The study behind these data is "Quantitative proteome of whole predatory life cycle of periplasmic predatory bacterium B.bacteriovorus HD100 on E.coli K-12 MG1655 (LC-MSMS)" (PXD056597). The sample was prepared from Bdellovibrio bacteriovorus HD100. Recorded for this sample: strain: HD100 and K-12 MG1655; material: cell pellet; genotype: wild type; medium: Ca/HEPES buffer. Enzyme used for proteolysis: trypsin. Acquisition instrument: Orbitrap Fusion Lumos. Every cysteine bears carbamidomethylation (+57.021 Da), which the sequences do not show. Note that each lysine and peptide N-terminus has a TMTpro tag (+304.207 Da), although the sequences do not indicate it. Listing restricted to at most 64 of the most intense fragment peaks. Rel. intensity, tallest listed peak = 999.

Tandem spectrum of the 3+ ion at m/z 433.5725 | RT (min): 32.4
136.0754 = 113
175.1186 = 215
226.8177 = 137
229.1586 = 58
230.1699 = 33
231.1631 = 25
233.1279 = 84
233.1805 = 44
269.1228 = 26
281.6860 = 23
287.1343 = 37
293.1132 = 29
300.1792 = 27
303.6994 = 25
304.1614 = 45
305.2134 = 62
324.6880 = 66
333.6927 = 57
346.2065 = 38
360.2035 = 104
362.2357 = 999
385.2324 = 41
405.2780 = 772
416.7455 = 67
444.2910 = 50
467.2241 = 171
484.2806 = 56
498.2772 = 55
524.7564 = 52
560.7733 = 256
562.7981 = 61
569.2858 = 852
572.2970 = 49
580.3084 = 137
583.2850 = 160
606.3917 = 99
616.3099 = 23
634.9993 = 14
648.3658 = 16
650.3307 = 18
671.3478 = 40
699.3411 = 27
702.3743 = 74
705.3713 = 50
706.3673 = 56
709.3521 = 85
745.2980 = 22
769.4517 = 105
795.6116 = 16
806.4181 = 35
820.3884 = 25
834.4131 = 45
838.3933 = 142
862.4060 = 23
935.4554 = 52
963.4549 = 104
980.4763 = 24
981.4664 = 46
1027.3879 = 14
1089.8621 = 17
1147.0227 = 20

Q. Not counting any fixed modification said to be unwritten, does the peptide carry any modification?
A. Negative.

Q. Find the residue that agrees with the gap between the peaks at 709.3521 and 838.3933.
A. They sit 129.0412 apart, and that matches glutamate (E) (residue mass 129.0426).

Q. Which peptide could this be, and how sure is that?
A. REEEYLR
ID confidence: 90%

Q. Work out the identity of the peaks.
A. y1 = 175.12; y4 = 580.31; y5 = 709.35; y6 = 838.39; b1^2 = 231.16; b3^2 = 360.20; b6^2 = 562.80; y6-H2O = 820.39; b3-NH3 = 702.37; immonium Y = 136.08; tag ion = 305.21

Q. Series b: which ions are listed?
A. b1, b3 and b6.

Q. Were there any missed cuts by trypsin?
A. Yes: after R1 (1 in all).

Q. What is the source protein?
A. histidine kinase (AZI86_08370, A0A150WRA6), residues 931 to 937.

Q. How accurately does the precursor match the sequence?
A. +0.4 ppm, based on a calculated m/z of 433.5723.